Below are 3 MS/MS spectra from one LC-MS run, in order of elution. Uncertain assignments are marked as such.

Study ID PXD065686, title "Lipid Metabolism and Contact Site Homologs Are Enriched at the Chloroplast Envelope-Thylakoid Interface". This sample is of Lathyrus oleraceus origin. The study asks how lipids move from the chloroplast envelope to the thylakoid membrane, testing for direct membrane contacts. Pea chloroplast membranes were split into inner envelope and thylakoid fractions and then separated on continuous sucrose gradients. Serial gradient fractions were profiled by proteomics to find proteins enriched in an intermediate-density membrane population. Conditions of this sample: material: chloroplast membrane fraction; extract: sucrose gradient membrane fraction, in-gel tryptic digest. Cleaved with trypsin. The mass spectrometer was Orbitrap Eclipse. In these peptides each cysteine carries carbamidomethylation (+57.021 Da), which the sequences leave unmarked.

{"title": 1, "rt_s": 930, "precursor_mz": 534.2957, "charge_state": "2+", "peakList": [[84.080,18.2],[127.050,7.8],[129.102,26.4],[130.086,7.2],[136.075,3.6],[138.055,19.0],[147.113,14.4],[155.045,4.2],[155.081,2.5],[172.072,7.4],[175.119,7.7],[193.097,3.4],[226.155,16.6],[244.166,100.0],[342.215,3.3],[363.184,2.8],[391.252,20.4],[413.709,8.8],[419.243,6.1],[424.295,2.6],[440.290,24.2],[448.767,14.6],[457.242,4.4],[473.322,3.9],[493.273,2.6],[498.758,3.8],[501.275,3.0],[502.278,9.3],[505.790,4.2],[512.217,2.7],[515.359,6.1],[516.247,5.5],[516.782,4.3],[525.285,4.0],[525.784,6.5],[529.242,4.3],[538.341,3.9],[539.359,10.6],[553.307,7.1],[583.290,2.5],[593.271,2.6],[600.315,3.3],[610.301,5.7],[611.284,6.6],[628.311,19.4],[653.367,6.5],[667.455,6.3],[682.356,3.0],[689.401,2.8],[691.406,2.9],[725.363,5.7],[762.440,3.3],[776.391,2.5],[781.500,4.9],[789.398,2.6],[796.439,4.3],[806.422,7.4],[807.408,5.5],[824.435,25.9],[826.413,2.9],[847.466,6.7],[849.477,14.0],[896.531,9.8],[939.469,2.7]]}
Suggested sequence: no peptide assigned

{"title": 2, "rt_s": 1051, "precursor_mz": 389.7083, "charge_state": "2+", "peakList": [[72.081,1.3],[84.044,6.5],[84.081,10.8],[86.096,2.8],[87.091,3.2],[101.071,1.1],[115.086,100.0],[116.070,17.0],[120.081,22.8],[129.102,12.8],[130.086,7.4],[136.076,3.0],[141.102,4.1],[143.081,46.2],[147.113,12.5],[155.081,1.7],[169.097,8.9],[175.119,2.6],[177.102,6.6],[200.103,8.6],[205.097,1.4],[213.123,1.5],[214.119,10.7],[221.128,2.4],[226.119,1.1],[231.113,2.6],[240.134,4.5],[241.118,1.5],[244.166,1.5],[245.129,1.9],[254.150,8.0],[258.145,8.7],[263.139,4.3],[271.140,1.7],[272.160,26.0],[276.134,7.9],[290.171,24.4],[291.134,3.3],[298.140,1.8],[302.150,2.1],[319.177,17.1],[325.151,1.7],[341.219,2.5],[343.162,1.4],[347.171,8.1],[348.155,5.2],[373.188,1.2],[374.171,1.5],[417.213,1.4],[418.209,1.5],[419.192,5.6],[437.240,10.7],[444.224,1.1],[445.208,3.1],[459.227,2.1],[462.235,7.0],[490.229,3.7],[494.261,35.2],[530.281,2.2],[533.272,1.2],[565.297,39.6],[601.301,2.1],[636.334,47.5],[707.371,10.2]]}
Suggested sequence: AAAPAYSK
How sure: 40%
Next best: anything else 60%
Labelled peaks:
immonium K-NH3: 84.08
a_2: 115.09
y_1-H2O: 129.10
y_1-NH3: 130.09
immonium Y: 136.08
int AP-CO: 141.10
b_2: 143.08
y_1: 147.11
int AP: 169.10
b_3: 214.12
int AAP: 240.13
int PAYS: 419.19
y_5: 565.30
y_6: 636.33
y_7: 707.37

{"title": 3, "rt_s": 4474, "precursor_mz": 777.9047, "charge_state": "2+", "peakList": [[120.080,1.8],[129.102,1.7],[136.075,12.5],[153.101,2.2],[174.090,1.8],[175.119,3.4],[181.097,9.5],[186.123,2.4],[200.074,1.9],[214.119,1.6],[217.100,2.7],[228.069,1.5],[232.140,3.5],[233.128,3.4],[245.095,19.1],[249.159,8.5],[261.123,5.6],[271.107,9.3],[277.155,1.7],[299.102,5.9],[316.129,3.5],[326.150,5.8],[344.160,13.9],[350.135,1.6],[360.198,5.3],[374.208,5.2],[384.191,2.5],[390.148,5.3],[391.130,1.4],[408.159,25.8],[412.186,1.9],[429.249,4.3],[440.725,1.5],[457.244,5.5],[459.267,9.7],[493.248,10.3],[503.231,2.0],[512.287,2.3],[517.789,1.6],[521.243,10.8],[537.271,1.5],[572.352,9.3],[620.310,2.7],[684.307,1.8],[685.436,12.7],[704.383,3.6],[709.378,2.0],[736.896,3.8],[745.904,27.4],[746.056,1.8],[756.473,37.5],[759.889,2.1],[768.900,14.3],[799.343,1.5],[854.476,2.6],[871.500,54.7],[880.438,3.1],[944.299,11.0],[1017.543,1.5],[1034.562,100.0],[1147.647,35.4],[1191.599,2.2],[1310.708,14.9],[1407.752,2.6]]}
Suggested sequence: unknown